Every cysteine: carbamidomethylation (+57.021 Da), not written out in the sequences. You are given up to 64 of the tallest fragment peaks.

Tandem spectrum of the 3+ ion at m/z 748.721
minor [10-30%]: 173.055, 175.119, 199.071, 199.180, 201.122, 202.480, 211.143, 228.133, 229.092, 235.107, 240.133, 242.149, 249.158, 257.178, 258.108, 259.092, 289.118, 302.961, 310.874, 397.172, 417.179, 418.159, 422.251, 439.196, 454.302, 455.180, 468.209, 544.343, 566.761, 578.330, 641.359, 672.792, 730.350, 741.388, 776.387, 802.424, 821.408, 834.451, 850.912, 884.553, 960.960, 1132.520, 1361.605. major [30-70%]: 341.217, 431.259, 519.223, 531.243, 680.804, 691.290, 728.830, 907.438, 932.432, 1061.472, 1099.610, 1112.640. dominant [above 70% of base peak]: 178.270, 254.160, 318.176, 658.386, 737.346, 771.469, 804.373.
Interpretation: RPS(ph)VGNIQEANNLLNIIKGN (prob. 0.99)
Formula: C92H159N30O33P
Calculated mass: 2243.1423 Da
Share of listed intensity explained: 68%
Bonds covered: 13 of 19
Measured neutral mass: 2243.141 Da
Order not shown by the fragments: R1-P2, S3-G5, K18-N20
Peak assignments:
173.06  y2-NH3
228.13  internal NI
229.09  internal NN
242.15  internal IQ
254.16  b2
258.11  internal QE
318.18  y3
341.22  internal NLL
422.25  b4-H3PO4
431.26  y4
454.30  internal LLNI
531.24  b9 2+
544.34  y5
566.76  b10 2+
641.36  y6-NH3
658.39  y6
680.80  b12 2+
691.29  b6
728.83  b13-NH3 2+
737.35  b13 2+
771.47  y7
776.39  a7
804.37  b7
834.45  y15 2+
850.91  b15 2+
884.55  y8
907.44  b16 2+
932.43  b8
1061.47  b9
1112.64  y10
1132.52  b10

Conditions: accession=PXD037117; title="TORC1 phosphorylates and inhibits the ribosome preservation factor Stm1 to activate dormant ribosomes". Species in the dataset: Saccharomyces cerevisiae and Homo sapiens. Experimental condition: extract: phosphopeptides (Fe(III)-IMAC enrichment). Instrument used: Orbitrap Fusion Lumos.